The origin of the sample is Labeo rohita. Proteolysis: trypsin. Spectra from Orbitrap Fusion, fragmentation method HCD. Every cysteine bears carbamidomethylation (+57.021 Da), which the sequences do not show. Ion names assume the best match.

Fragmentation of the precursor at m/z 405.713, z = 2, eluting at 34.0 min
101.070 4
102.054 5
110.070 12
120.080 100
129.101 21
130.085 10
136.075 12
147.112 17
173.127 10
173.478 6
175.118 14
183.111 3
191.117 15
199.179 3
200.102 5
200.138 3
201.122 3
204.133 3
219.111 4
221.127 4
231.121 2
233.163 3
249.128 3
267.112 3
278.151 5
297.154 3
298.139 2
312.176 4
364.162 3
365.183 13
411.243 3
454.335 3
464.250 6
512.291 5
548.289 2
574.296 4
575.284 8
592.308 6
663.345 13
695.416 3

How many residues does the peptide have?
Its length is 7 residues.

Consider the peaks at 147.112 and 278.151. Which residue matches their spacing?
Subtraction gives 131.039, which matches the residue mass of methionine (M) (131.040).

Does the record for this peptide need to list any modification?
None to report.

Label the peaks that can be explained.
147.112: y1; 278.151: y2; 365.183: y3; 464.250: y4; 592.308: y5; 663.345: y6; 219.111: b2; 129.101: y1-H2O; 130.085: y1-NH3; 574.296: y5-H2O; 575.284: y5-NH3; 191.117: a2; 200.102: int. AQ; 101.070: Q immonium; 120.080: F immonium

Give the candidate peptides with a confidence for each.
FAQVSMK - confident, 99%

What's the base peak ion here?
Identity of m/z 120.080: F immonium - the immonium ion of phenylalanine.

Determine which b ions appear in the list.
b2.

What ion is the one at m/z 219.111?
At m/z 219.111: b2, corresponding to the first 2 residues (FA), charge 1+.

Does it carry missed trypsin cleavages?
None were missed.